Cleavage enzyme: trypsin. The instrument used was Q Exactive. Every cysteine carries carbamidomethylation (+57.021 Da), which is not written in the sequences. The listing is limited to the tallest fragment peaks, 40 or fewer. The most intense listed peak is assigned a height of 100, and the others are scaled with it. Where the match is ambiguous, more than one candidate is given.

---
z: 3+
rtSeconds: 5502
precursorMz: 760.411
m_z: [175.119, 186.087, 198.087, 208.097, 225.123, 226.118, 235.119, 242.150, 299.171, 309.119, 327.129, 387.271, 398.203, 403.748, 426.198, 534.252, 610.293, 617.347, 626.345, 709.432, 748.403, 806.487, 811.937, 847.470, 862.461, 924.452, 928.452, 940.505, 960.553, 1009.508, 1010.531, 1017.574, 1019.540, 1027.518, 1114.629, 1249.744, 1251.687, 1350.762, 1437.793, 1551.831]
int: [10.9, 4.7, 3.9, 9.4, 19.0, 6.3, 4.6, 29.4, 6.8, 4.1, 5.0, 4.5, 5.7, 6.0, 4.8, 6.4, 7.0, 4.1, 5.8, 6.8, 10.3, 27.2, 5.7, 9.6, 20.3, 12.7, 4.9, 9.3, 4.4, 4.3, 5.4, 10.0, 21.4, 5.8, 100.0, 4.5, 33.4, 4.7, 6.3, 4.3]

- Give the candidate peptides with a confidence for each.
  LQGTGVTANSVHPGIVMTEVLR (prob. 0.99)

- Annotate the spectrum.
  y1 at 175.119; internal-QG at 186.087; b2-NH3 at 225.123; internal-HP at 235.119; b2 at 242.150; b3 at 299.171; y3 at 387.271; y11-H2O 2+ at 617.347; y11 2+ at 626.345; y6 at 748.403; y15 2+ at 811.937; y7 at 847.470; y16 2+ at 862.461; y18 2+ at 940.505; y8 at 960.553; b11-H2O at 1010.531; y9 at 1017.574; y20 2+ at 1019.540; y10 at 1114.629; y11 at 1251.687; y12 at 1350.762; y13 at 1437.793; y14 at 1551.831

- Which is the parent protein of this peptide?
  Zgc:64106 (zgc:64106, A0A8P4GEM3), residues 243 to 264 (not unique: other genes encoding it, 1).

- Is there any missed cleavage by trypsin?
  No missed cleavages.

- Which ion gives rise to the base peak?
  The ion at m/z 1114.629 is y10, corresponding to the last 10 residues (PGIVMTEVLR), charge 1+.

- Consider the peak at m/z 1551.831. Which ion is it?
  The ion at m/z 1551.831 is y14, corresponding to the last 14 residues (NSVHPGIVMTEVLR), charge 1+.